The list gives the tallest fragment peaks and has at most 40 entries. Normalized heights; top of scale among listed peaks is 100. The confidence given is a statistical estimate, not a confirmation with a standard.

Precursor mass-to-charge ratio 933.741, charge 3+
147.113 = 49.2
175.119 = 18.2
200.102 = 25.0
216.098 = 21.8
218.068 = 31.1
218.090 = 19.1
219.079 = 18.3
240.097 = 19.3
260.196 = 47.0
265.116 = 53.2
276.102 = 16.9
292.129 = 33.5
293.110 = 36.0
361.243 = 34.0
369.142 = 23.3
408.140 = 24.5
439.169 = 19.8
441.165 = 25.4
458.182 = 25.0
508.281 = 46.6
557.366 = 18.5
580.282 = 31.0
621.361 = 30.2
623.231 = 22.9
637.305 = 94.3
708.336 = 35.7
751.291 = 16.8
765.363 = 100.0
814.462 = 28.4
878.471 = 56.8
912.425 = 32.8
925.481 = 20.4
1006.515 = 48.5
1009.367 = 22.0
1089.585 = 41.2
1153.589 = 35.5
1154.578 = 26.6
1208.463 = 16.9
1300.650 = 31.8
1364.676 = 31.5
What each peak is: 147.113 is y1+ +K; 260.196 is y2+ +L; 361.243 is y3+ +T; 508.281 is y4+ +M(ox); 621.361 is y5+ +L; 878.471 is y7+ +EQ; 1006.515 is y8+ +Q; 1153.589 is y9+ +F; 1300.650 is y10+ +M(ox); 293.110 is b2+ +YE; 408.140 is b3+ +D; 623.231 is b5+ +SQ; 751.291 is b6+ +Q; 1009.367 is b8+ +EE; 1208.463 is b10+ +AQ; 557.366 is y5-CH4SO+; 814.462 is y7-CH4SO+; 1089.585 is y9-CH4SO+; 265.116 is a2+; 200.102 is internal AQ; 216.098 is internal SQ; 219.079 is internal AM(ox); 276.102 is internal GAM(ox); 292.129 is internal QY
Top candidate: YEDSQQEEAQYGAM(ox)FQEQLM(ox)TLK 0.99
Mods: oxidation on M14 and oxidation on M20
Theoretical neutral mass: 2798.2051 Da
Share of listed intensity explained: 58%
Bonds covered: 15 of 22
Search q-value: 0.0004
Protein match: Nuclear mitotic apparatus protein 1 (NUMA1, Q14980)
Protein's organism: Homo sapiens
Observed mass: 2798.201 Da

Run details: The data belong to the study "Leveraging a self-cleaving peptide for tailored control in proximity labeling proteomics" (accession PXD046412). The sample under study is from Homo sapiens. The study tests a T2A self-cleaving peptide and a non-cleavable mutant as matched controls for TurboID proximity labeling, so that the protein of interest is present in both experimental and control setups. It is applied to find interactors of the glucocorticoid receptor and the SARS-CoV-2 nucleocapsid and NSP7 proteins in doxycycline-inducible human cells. The sample: material: cells; extract: streptavidin pull-down of biotinylated proteins. Digested with trypsin. Spectra from Q Exactive HF. Multiply charged fragments may be listed at their singly charged m/z, since the data were charge-deconvoluted.